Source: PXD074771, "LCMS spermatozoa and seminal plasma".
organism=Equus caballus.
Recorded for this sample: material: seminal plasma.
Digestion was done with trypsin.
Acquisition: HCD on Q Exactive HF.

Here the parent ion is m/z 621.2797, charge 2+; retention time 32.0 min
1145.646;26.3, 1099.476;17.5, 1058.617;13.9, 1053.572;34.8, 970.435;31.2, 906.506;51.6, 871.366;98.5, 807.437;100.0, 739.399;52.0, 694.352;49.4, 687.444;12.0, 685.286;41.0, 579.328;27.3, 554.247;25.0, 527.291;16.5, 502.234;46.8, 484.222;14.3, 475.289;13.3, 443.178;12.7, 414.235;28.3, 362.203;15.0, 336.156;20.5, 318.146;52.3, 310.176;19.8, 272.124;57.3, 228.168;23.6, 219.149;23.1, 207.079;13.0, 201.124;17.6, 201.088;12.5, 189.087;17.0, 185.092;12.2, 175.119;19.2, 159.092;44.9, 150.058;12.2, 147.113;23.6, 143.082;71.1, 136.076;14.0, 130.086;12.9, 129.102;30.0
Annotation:
ion	m/z
y1-H2O	129.102
y1-NH3	130.086
imm. Y	136.076
b2	143.082
y1	147.113
imm. W	159.092
b3	272.124
y2	310.176
y4	554.247
y5	685.286
y6	871.366
y7	970.435
y8	1099.476
Candidate peptides:
  AAEVWMDEYK [very strong]
Modified residues: none
Precursor mass error: +1.1 ppm
Explained intensity: 40%
Cleavages seen: 7 of 9
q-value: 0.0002
Probably mixed in: STFVLDEFKR [z=2] - y1 175.119, b2 189.087, b3 336.156, y4 579.328, y5 694.352, y6 807.437, y7 906.506, y8 1053.572